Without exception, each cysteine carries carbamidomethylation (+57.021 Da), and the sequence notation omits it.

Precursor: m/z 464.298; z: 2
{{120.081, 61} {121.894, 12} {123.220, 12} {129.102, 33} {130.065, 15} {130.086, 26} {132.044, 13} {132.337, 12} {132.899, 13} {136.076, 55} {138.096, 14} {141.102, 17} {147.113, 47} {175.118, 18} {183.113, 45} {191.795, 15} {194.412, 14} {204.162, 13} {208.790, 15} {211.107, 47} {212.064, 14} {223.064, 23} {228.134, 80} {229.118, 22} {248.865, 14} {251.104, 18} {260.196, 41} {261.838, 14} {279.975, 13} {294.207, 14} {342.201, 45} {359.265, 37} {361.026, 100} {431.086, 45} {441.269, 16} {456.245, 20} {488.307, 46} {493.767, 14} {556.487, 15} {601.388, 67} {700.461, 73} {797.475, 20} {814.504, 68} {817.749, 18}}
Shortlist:
#1 LNVLEVLK (confidence 99%)
Modified residues: none | Formula: C43H78N10O12 | Monoisotopic mass: 926.5801 Da | Bonds covered: 7 of 7 | From protein: Guanine deaminase (GDA, Q9Y2T3) | Peptide ends: one end was not made by the enzyme
Interpreted peaks:
  129.102 y1-H2O
  130.086 y1-NH3
  147.113 y1
  211.107 b2-NH3
  228.134 b2
  229.118 internal EV
  260.196 y2
  342.201 internal VLE
  359.265 y3
  441.269 internal VLEV
  456.245 internal NVLE
  488.307 y4
  601.388 y5
  700.461 y6
  797.475 y7-NH3
  814.504 y7

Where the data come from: Taxonomy: Homo sapiens. Recorded for this sample: material: brain; extract: sarkosyl-insoluble fraction; clinical group: Parkinson's disease; method: label-free LC-MS/MS, Q Exactive Plus. Digested with trypsin. Fragmentation used: HCD.